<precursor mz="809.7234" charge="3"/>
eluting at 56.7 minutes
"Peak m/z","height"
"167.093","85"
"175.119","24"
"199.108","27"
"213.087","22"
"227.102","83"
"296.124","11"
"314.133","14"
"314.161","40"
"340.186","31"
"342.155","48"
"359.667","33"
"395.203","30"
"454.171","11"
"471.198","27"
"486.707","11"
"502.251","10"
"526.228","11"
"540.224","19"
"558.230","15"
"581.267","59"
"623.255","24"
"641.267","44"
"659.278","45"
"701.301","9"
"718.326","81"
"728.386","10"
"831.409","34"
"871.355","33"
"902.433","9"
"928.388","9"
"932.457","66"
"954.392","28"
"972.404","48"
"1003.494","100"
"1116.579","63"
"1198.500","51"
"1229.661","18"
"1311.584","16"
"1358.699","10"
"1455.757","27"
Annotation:
- y1 +R, 175.119
- y3 +GY, 395.203
- y5 +GE, 581.267
- y6 +H, 718.326
- y6²⁺, 359.667
- y7 +I, 831.409
- y8 +T, 932.457
- y9 +A, 1003.494
- y9²⁺, 502.251
- y10 +I, 1116.579
- y11 +I, 1229.661
- y12 +E, 1358.699
- y13 +P, 1455.757
- y13²⁺, 728.386
- b2 +[+57.0215]-HF, 342.155
- b3 +E, 471.198
- b4 +S, 558.230
- b5 +T, 659.278
- b7 +PD, 871.355
- b8 +T, 972.404
- b8²⁺, 486.707
- b10 +PE, 1198.500
- b11 +I, 1311.584
- y6-NH3, 701.301
- b4-H2O, 540.224
- b5-H2O, 641.267
- b8-H2O, 954.392
- b9-H2O²⁺, 526.228
- a1, 167.093
- a2, 314.161
- int TP, 199.108
- int PD, 213.087
- int PE, 227.102
- int TPD-H2O, 296.124
- int TPD, 314.133
- int PEI, 340.186
Top hit: [+57.0215]-HFESTPDTPEIIATIHGEGYR
ID confidence: about even, 60%
Alternative assignments: H[+57.0215]FESTPDTPEIIATIHGEGYR - less likely, 10%; other - less likely, 30%
Neutral mass: 2426.148 Da

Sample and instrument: Sample from Escherichia coli. enzyme=trypsin. These are HCD spectra acquired on Q Exactive.